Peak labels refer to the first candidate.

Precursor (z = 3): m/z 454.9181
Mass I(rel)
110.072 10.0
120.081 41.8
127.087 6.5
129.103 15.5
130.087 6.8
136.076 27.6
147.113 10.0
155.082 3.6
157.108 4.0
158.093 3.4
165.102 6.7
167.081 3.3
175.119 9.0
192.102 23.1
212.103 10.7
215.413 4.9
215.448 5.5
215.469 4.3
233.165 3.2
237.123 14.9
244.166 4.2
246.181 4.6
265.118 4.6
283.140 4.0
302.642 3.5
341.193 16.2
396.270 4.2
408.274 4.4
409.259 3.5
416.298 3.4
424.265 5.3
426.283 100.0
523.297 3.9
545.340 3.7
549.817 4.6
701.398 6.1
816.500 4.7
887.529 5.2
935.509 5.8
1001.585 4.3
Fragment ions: 147.113 -> y1+ +K, 416.298 -> y3+ +LR, 545.340 -> y4+ +E, 816.500 -> y7+ +GTL, 887.529 -> y8+ +A, 1001.585 -> y9+ +N, 549.817 -> y10++ +P, 265.118 -> b2+ +YT, 129.103 -> y1-H2O+, 130.087 -> y1-NH3+, 237.123 -> a2+, 283.140 -> int(PNA), 136.076 -> imm Y
Ranked matches:
1) YTPNAGTLELRK (99%)
Elemental formula: C60H99N17O19 | Monoisotopic mass: 1361.7303 Da | Bond coverage: 7 of 11 | Protein's organism: Brachypodium distachyon | Residues the ladder does not order: Y1-T2, G6-L8, L10-R11

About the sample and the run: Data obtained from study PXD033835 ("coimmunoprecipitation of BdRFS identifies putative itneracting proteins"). The sample comes from Brachypodium distachyon. Experimental condition: material: leaf; health: healthy; extract: co-immunoprecipitation eluate, in-gel trypsin digest. Enzyme used for proteolysis: trypsin. Fragment spectra were generated by HCD and measured on Q Exactive HF.